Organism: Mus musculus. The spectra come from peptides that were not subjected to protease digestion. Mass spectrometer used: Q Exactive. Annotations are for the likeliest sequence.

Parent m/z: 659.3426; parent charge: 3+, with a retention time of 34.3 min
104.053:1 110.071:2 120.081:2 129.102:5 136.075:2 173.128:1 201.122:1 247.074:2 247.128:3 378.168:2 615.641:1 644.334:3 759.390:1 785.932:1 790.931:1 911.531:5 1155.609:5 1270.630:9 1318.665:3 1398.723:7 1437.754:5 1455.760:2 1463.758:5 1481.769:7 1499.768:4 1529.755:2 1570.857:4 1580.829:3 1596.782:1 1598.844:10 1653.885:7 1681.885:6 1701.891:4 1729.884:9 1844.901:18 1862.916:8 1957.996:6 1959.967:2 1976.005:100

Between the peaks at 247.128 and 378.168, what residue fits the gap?
The residue mass of methionine (M) is 131.040, which matches the gap of 131.040.

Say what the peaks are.
precursor at 1976.005, b15 at 1844.901, b13 at 1598.844, b10 at 1270.630, b14 at 1729.884, y15 at 1862.916, b12-H2O at 1481.769, b11 at 1398.723, b9 at 1155.609, b7 at 911.531, b12 at 1499.768, a14 at 1701.891, b13-H2O at 1580.829, y2 at 247.128, y3 at 378.168, imm. M at 104.053, b13-H2O^2+ at 790.931

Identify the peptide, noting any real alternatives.
1. LRRIKEDEDDKTVMDL, probability 99%